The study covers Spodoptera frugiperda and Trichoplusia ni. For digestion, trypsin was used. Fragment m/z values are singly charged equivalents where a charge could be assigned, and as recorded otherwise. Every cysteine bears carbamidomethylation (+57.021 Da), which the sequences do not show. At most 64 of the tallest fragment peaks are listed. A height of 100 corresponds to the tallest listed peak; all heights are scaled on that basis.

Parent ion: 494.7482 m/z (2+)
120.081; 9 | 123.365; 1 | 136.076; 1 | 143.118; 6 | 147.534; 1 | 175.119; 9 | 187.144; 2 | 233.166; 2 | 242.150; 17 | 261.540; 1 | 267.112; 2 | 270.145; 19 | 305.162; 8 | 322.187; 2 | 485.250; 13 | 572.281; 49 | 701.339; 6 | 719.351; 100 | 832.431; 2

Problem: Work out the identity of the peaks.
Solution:
* 175.119 = y1+
* 322.187 = y2+
* 485.250 = y3+
* 572.281 = y4+
* 719.351 = y5+
* 832.431 = y6+
* 270.145 = b3+
* 305.162 = y2-NH3+
* 701.339 = y5-H2O+
* 242.150 = a3+
* 120.081 = immonium F
* 136.076 = immonium Y

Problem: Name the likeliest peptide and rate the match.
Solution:
* [+42.0106]-GGLFSYFR (99%)

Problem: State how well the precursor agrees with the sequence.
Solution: theoretical_mz=494.7480; error=+0.4 ppm.

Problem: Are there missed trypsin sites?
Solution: No site was missed.

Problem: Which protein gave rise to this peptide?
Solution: ADP-ribosylation factor-like protein 1 (LOC118263374, A0A9R0CW47, Spodoptera frugiperda), residues 2 to 9; number of other genes with the same peptide: 1.